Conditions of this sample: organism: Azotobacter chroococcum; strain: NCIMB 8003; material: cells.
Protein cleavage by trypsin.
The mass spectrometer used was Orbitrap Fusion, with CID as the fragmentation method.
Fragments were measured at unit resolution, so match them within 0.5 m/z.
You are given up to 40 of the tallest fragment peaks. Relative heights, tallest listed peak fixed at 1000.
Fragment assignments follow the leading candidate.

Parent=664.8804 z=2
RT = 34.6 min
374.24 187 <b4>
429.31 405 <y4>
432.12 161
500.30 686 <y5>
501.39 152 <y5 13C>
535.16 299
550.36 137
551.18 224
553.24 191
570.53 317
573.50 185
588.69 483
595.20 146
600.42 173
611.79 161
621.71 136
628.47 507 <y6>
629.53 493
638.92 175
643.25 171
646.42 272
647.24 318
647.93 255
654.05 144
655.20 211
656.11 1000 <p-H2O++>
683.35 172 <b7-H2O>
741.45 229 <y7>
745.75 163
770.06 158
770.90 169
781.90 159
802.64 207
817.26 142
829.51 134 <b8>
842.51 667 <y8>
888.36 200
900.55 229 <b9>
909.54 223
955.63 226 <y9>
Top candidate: MGGQLTIKAPNAK, probability 0.99
PTMs: none; Chemical formula: C57H101N17O17S; Theoretical neutral mass: 1327.7282 Da; Share of listed intensity explained: 43%; Residues whose order the peaks leave open: M1-Q4, P10-K13